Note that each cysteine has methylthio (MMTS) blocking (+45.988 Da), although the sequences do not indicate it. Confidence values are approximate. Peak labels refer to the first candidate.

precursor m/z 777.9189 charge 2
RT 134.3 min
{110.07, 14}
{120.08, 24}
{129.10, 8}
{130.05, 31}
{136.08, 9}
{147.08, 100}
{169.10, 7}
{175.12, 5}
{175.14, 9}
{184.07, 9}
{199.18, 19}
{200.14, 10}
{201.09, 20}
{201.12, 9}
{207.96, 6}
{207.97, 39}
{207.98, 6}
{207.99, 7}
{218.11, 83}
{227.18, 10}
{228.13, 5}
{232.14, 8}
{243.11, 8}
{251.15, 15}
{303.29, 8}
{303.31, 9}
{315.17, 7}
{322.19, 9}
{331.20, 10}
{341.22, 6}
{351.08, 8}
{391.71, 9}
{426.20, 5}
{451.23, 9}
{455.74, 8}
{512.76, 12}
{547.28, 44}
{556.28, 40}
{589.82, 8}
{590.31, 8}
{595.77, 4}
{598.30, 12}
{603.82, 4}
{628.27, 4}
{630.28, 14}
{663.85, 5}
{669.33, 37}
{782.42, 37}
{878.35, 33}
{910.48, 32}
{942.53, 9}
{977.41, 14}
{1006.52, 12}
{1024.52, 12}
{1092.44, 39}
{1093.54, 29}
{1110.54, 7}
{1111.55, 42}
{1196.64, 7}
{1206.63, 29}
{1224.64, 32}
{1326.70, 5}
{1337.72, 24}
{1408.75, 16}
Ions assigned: 147.08 y1 +Q; 218.11 y2 +A; 331.20 y3 +L; 251.15 b2 +IH; 322.19 b3 +A; 451.23 b4 +E; 598.30 b5 +F; 669.33 b6 +A; 782.42 b7 +L; 391.71 b7 2+; 910.48 b8 +Q; 455.74 b8 2+; 1024.52 b9 +N; 512.76 b9 2+; 1111.55 b10 +S; 556.28 b10 2+; 1224.64 b11 +L; 1337.72 b12 +L; 1408.75 b13 +A; 130.05 y1-NH3; 201.09 y2-NH3; 1093.54 b10-H2O; 547.28 b10-H2O 2+; 1206.63 b11-H2O; 603.82 b11-H2O 2+; 1196.64 a11; 199.18 internal-LL-CO; 201.12 internal-SL; 227.18 internal-LL; 243.11 internal-QN; 315.17 internal-NSL; 110.07 immonium H; 120.08 immonium F
Interpretation: IHAEFALQNSLLAQ
How sure: 99%
PTMs: none
Elemental formula: C70H111N19O21
Theoretical neutral mass: 1553.8202 Da
Matched intensity: 71%
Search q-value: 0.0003
Protein's organism: Mus musculus
Measured neutral mass: 1553.823 Da
Residues whose order the peaks leave open: I1-H2

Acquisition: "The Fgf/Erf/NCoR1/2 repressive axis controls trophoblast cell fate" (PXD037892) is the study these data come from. The biological source of the sample is Mus musculus. The sample: strain: TSGFP trophoblast stem cell line; material: trophoblast stem cells; genotype: Tbl1x-3xFlag overexpression; treatment: PD0325901; dose: 3 µM; extract: anti-FLAG co-immunoprecipitation of nuclear extract, on-bead digest; method: Q Exactive HF. Digestion enzyme: trypsin. The method of fragmentation was HCD.